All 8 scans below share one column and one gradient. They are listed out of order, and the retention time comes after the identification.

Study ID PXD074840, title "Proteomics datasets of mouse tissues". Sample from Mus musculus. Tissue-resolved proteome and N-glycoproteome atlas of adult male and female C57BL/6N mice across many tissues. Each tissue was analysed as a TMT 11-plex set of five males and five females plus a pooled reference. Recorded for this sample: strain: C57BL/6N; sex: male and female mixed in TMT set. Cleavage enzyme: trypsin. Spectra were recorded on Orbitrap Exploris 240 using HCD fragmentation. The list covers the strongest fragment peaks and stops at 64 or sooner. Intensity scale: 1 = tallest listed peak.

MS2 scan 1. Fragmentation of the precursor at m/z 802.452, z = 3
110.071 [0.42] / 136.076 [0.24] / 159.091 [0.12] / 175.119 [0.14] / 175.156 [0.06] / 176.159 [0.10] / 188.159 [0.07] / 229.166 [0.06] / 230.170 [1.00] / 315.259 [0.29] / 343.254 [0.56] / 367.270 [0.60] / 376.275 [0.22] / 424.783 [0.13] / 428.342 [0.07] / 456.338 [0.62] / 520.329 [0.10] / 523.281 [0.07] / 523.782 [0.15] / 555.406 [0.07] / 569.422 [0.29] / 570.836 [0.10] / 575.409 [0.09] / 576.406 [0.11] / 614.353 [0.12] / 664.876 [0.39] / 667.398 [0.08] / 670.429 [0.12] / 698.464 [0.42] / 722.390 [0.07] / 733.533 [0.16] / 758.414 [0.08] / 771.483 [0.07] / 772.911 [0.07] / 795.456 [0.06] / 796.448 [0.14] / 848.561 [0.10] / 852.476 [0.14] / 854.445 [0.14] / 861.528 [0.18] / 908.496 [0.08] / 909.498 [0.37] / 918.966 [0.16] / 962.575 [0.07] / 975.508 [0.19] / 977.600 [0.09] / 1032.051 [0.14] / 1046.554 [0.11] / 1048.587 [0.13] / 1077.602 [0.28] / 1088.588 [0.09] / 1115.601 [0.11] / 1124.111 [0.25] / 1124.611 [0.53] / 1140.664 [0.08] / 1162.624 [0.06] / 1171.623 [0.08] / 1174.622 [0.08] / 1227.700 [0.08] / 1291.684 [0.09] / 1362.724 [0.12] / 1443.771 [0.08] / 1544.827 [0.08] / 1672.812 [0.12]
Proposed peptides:
1) (+229.16)-LLLEYTDTSYEDK(+229.16)K(+229.16) - confident
Assigned peaks: immonium Y 136.076, intact tag 230.170, a1 315.259, b1 343.254, y2++ 367.270, y1 376.275, y3++ 424.783, a2 428.342, b2 456.338, b3 569.422, y5++ 570.836, y6++ 614.353, y7++ 664.876, b4 698.464, y8++ 722.390, y2 733.533, y9++ 772.911, parent-H2O+++ 796.448, y3 848.561, y10++ 854.445, b5 861.528, y11++ 918.966, b6 962.575, y12++ 975.508, y4 977.600, y13++ 1032.051, b7 1077.602, y5 1140.664, y6 1227.700, y8 1443.771, y9 1544.827, b12 1672.812
Apparently also in the isolation window: (+229.16)-IIVDTYGGWGAHGGGAFSGK(+229.16) [z=3] - y3 520.329, b3 555.406, y4 667.398, b4 670.429, b5 771.483, y6 795.456, y7 852.476, y8 909.498, y9 1046.554, b8 1048.587, y11 1174.622, b10 1291.684, b11 1362.724
Elution time: 57.1 minutes

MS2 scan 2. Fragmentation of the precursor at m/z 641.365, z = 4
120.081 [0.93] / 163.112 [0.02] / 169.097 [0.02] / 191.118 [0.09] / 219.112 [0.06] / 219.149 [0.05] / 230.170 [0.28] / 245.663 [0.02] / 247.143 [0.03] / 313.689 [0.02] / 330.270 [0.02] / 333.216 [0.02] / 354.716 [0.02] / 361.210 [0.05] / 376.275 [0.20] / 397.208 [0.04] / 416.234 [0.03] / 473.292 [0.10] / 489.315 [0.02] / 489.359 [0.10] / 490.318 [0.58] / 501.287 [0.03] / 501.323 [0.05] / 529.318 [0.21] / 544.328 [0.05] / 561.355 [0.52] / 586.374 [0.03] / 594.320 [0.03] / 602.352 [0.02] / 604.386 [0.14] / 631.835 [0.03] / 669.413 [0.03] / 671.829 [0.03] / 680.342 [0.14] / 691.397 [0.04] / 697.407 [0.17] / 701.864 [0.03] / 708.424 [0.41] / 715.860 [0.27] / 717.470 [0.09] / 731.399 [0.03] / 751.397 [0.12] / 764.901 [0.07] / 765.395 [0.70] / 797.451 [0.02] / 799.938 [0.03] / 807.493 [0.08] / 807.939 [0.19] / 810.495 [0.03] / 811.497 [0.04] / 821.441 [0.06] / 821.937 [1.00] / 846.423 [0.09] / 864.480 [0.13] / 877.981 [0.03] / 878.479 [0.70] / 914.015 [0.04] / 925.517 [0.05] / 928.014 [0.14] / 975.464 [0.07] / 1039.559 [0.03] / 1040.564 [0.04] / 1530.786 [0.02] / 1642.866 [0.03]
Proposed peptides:
1) (+229.16)-MLQEDELRDAVLLVFANK(+229.16) - confident
Assigned peaks: immonium F 120.081, int. FA-CO 191.118, int. FA 219.112, int. VF-CO 219.149, intact tag 230.170, y2++ 245.663, int. VF 247.143, a1 333.216, y4++ 354.716, b1 361.210, y1 376.275, y2-NH3 473.292, y2 490.318, y3-NH3 544.328, y3 561.355, b3 602.352, b9-NH3++ 671.829, b9++ 680.342, y4-NH3 691.397, y4 708.424, b10++ 715.860, b4 731.399, b11++ 765.395, y5 807.493, b12++ 821.937, b5 846.423, b13++ 878.479, b14++ 928.014, b6 975.464, b12 1642.866
Elution time: 85.2 minutes

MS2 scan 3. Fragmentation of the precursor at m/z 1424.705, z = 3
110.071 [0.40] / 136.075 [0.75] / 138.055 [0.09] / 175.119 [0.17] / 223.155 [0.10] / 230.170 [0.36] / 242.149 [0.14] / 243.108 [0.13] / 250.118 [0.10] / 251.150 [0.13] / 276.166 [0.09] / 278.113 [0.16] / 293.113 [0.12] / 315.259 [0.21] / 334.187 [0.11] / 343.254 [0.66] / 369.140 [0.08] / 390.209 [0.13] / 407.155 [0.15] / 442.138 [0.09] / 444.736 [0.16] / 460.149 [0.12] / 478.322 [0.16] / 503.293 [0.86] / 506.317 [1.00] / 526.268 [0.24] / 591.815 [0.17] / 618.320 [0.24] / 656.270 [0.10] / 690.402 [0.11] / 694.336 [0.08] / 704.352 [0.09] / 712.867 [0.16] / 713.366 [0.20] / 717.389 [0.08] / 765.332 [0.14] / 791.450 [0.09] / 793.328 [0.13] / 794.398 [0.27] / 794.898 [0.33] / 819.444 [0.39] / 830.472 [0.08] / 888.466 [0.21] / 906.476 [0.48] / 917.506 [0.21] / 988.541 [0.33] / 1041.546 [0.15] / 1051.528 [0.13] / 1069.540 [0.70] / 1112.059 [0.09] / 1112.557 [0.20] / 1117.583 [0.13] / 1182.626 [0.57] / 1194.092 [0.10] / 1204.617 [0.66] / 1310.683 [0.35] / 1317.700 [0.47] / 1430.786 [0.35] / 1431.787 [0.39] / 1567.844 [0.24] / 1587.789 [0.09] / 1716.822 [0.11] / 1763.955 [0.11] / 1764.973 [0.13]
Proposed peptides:
1) (+229.16)-LYPSESYLQNYEVAYPDC(+57.02)SPVHLISEASLVDLNTR - confident
Assigned peaks: immonium H 110.071, immonium Y 136.075, y1 175.119, int. HL-CO 223.155, intact tag 230.170, int. LQ 242.149, int. QN 243.108, int. NY-CO 250.118, int. HL 251.150, y2 276.166, int. NY 278.113, int. YE 293.113, a1 315.259, int. PVH 334.187, b1 343.254, y3 390.209, int. NYE 407.155, int. PDC(+57.02)S 460.149, a2 478.322, y4 503.293, b2 506.317, y5 618.320, int. PDC(+57.02)SPV 656.270, b4 690.402, y6 717.389, a5 791.450, b5 819.444, y7 830.472, b6-H2O 888.466, b6 906.476, y8 917.506, y9 988.541, a7 1041.546, b7-H2O 1051.528, b7 1069.540, y20++ 1112.059, y20++ isotope 1112.557, y10 1117.583, b8 1182.626, y11 1204.617, b9 1310.683, y12 1317.700, y13 1430.786, y13 isotope 1431.787, y14 1567.844, b11 1587.789, b12 1716.822, y16 1763.955, y16 isotope 1764.973
Elution time: 76.8 minutes

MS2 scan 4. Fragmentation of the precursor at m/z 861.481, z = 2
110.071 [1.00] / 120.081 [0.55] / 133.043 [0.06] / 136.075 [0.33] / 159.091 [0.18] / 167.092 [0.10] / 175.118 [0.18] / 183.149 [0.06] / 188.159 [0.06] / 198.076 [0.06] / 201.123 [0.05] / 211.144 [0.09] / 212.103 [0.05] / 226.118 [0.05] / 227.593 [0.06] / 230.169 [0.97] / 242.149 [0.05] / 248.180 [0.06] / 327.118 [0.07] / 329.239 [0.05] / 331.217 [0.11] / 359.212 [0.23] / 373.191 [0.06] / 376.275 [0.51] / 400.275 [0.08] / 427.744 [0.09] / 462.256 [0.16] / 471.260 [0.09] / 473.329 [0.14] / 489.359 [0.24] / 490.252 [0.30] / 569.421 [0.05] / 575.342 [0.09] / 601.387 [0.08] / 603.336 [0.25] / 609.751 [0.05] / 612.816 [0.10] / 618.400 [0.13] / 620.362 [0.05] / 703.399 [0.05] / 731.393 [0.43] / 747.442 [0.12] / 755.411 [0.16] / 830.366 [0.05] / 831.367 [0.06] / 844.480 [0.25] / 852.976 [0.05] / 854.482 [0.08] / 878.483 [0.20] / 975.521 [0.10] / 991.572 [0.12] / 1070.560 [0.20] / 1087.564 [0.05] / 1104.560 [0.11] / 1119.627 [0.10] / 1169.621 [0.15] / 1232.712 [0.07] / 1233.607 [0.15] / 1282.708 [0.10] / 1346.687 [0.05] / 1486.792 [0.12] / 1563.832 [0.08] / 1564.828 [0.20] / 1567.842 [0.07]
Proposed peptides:
1) (+229.16)-EMLQIMEEIK(+229.16) - confident
Assigned peaks: intact tag 230.169, a1 331.217, b1 359.212, int. MLQ 373.191, y1 376.275, a2 462.256, y2 489.359, b2 490.252, a3 575.342, b3 603.336, y3 618.400, a4 703.399, b4 731.393, y4 747.442, b5 844.480, parent-NH3++ 852.976, y5 878.483, b6 975.521, y6 991.572, b7 1104.560, y7 1119.627, y8 1232.712, b8 1233.607, b9 1346.687
Elution time: 72.9 minutes

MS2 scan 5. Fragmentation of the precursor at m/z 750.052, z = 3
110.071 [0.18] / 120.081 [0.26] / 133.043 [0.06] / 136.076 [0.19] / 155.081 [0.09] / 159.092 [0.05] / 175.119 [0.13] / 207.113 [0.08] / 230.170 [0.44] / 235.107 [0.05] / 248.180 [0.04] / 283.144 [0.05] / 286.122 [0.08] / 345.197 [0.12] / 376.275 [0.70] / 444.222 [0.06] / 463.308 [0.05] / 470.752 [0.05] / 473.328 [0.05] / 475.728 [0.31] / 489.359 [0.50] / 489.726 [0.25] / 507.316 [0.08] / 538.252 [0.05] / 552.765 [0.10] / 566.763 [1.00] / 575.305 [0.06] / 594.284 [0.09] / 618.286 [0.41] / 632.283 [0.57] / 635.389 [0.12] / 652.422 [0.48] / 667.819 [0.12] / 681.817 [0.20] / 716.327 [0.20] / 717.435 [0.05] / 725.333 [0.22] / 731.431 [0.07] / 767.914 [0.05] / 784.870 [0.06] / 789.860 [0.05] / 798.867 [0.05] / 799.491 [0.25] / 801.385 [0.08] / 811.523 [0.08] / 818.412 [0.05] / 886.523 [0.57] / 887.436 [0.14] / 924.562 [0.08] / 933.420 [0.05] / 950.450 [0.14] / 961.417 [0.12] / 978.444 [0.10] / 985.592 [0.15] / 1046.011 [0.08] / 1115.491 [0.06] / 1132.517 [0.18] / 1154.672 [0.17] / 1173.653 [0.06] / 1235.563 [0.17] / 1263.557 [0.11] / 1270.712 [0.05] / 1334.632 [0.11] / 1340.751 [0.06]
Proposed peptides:
1) (+229.16)-RQC(+57.02)SGC(+57.02)PGMVSFYIK(+229.16) - confident
Assigned peaks: immonium F 120.081, immonium C(cam) 133.043, immonium Y 136.076, int. PG 155.081, int. SF-CO 207.113, intact tag 230.170, int. SF 235.107, int. PGM 286.122, y1 376.275, y2 489.359, b6++ 489.726, b7++ 538.252, b8++ 566.763, b9++ 632.283, y3 652.422, b10++ 681.817, b11-H2O++ 716.327, b11++ 725.333, b12-H2O++ 789.860, b12++ 798.867, y4 799.491, b5-NH3 801.385, b5 818.412, y5 886.523, a6 950.450, b6-NH3 961.417, b6 978.444, y6 985.592, b8-NH3 1115.491, b8 1132.517, y8 1173.653, a9 1235.563, b9 1263.557, y9 1270.712
Elution time: 50.3 minutes

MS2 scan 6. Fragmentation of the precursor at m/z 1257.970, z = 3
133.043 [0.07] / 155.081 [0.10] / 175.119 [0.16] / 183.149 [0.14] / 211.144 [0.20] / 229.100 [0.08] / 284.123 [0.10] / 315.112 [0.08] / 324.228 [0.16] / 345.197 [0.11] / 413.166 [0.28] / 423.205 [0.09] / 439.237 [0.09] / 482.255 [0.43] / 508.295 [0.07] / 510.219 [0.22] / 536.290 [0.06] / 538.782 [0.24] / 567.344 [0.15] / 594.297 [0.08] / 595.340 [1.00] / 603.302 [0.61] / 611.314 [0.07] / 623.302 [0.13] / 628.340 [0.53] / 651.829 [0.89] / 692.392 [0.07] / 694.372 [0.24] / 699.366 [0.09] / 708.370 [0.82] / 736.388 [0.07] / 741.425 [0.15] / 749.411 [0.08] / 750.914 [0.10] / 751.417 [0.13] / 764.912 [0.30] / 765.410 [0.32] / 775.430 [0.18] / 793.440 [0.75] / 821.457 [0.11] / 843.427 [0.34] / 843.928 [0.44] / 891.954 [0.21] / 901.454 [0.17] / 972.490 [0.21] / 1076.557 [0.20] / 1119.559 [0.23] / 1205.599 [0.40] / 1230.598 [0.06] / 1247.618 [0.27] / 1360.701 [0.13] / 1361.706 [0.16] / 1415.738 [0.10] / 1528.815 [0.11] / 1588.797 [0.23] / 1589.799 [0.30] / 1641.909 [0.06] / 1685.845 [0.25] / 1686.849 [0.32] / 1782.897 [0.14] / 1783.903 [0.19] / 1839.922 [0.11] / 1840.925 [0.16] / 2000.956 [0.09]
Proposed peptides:
1) (+229.16)-DHLPTPGEEPLILMC(+57.02)GPPPMIQFAC(+57.02)LPNLER - confident
Assigned peaks: immonium C(cam) 133.043, int. PG 155.081, y1 175.119, int. LP-CO 183.149, int. LP 211.144, int. PM 229.100, int. PGE 284.123, int. C(+57.02)GP 315.112, int. PLI 324.228, b1 345.197, int. PGEE 413.166, int. PPPM 423.205, int. PPMI 439.237, b2 482.255, int. PGEEP 510.219, int. PPPMI 536.290, b8++ 538.782, a3 567.344, b9-H2O++ 594.297, b3 595.340, b9++ 603.302, y5-NH3 611.314, int. PGEEPL 623.302, y5 628.340, b10++ 651.829, b4 692.392, b11-H2O++ 699.366, b11++ 708.370, y6 741.425, b12++ 764.912, b12++ isotope 765.410, b5-H2O 775.430, b5 793.440, b13++ 821.457, y14++ 843.427, y14++ isotope 843.928, y15++ 891.954, y7 901.454, y8 972.490, b8 1076.557, y9 1119.559, b9 1205.599, y10-NH3 1230.598, y10 1247.618, y11 1360.701, y11 isotope 1361.706, b11 1415.738, b12 1528.815, y13 1588.797, y13 isotope 1589.799, b13 1641.909, y14 1685.845, y14 isotope 1686.849, y15 1782.897, y15 isotope 1783.903, y16 1839.922, y16 isotope 1840.925
Elution time: 83.0 minutes

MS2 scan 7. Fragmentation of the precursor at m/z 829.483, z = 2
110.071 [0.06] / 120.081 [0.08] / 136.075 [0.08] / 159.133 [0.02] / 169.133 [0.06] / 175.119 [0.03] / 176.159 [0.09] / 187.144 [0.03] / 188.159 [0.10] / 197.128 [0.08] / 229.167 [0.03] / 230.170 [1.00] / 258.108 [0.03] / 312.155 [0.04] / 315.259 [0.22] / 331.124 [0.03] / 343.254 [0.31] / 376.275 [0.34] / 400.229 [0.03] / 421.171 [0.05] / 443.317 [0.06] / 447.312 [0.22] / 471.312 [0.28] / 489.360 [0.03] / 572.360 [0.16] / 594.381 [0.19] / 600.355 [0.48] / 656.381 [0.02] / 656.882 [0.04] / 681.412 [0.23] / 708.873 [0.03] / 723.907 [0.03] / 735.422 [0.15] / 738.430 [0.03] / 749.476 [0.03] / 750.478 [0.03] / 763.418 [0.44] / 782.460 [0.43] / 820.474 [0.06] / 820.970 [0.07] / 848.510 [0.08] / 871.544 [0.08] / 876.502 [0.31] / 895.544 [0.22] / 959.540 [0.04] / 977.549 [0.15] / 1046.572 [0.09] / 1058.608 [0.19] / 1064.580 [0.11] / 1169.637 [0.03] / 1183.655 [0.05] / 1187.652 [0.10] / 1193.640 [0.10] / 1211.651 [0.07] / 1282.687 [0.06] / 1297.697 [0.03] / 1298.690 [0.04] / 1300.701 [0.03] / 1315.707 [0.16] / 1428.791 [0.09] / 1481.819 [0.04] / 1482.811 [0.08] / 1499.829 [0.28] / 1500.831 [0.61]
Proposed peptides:
1) (+229.16)-LQEYITSFAK(+229.16) - confident
Assigned peaks: immonium F 120.081, immonium Y 136.075, intact tag 230.170, int. QE 258.108, a1 315.259, b1 343.254, y1 376.275, int. QEY 421.171, a2 443.317, y2 447.312, b2 471.312, a3 572.360, y3 594.381, b3 600.355, y4 681.412, a4 735.422, b4 763.418, y5 782.460, parent-H2O++ 820.474, parent-NH3++ 820.970, a5 848.510, b5 876.502, y6 895.544, b6-H2O 959.540, b6 977.549, b7-H2O 1046.572, y7 1058.608, b7 1064.580, y8-H2O 1169.637, a8 1183.655, y8 1187.652, b8-H2O 1193.640, b8 1211.651, b9 1282.687, y9-H2O 1297.697, y9-NH3 1298.690, y9 1315.707
Elution time: 64.5 minutes

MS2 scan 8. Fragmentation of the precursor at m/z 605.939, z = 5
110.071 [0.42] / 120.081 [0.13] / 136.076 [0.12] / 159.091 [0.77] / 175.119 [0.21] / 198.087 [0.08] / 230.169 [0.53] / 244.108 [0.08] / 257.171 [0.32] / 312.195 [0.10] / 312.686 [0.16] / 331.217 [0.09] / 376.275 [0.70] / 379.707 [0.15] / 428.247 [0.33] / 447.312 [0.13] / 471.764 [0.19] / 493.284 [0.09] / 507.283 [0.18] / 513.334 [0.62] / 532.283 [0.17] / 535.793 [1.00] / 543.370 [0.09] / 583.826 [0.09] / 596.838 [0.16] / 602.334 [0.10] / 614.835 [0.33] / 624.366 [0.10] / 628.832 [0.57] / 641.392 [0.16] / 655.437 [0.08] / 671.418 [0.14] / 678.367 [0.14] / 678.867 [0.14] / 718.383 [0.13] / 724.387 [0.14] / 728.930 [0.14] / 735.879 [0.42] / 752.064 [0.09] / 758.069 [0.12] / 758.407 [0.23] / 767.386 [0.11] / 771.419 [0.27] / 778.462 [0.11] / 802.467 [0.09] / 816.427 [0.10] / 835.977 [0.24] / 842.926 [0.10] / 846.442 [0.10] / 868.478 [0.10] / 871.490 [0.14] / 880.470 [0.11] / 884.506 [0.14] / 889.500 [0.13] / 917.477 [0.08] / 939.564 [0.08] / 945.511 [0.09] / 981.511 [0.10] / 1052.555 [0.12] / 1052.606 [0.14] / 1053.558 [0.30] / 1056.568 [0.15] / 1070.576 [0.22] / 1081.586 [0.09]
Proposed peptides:
1) (+229.16)-RSPVADSAGWVDVDK(+229.16)ETLQHK(+229.16) - confident
Assigned peaks: immonium H 110.071, immonium W 159.091, intact tag 230.169, int. GW 244.108, y2++ 257.171, y3-NH3++ 312.686, y1 376.275, b6++ 428.247, b7++ 471.764, b8++ 507.283, y2 513.334, b9++ 535.793, parent-H2O^5 602.334, y3-NH3 624.366, b10++ 628.832, y3 641.392, y7++ 671.418, b11++ 678.367, b11++ isotope 678.867, b16+++ 724.387, y8++ 728.930, b12++ 735.879, b17+++ 758.069, b17+++ isotope 758.407, y9++ 778.462, y10++ 835.977, b14++ 842.926, b9-NH3 1053.558, b9 1070.576
Elution time: 46.6 minutes